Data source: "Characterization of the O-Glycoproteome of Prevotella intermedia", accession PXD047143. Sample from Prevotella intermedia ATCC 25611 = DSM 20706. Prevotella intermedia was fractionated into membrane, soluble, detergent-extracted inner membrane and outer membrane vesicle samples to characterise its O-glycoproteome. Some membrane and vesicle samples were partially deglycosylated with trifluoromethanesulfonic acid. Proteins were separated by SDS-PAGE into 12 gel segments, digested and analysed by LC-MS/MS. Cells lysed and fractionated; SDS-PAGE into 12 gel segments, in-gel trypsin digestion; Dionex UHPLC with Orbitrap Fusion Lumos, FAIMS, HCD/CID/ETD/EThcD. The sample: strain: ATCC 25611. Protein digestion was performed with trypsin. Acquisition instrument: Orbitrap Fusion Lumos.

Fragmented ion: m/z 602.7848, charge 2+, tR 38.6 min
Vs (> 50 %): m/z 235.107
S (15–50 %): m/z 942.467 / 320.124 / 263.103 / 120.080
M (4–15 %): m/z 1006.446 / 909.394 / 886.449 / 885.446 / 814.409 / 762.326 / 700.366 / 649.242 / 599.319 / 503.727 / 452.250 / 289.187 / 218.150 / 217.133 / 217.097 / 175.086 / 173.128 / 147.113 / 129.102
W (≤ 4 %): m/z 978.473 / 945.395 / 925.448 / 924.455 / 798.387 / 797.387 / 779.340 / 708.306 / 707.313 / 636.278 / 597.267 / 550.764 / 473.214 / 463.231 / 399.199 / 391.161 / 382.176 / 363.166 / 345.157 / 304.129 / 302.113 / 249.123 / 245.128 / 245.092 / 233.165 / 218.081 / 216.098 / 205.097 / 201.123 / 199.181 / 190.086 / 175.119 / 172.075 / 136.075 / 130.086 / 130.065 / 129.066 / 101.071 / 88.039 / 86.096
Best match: DFGANTFYAAK (confident)
Mods: none | Elemental formula: C56H77N13O17 | Calculated monoisotopic mass: 1203.5560 Da | Intensity explained: 74% | Cleavages seen: 9 of 10 | Observed mass: 1203.555 Da
Matched peaks: a2 = 235.11, y9 = 942.47, b3 = 320.12, b2 = 263.10, immonium F = 120.08, y3 = 289.19, y4 = 452.25, y7 = 814.41, y2 = 218.15, y5 = 599.32, y6 = 700.37, y1 = 147.11, y8 M+1 = 886.45, y1-H2O = 129.10, y8 = 885.45, int. NT = 216.10, y9-NH3 = 925.45, a4 = 363.17, y7-NH3 = 797.39, immonium Y = 136.08, y1-NH3 = 130.09, y2-NH3 = 201.12, int. FYA = 382.18, a1 = 88.04, int. FG = 205.10, int. GA-CO = 101.07, y7-NH3++ = 399.20, int. GA = 129.07, b4 = 391.16, b3-H2O = 302.11, int. TF = 249.12, b2-H2O = 245.09, y9-H2O = 924.46
Further peaks fit a co-eluting peptide: TVPFIDDEDR, 2+, precursor 603.78. Ions: y1 = 175.12, y5 = 649.24, y6 = 762.33, y7 = 909.39, y8 = 1006.45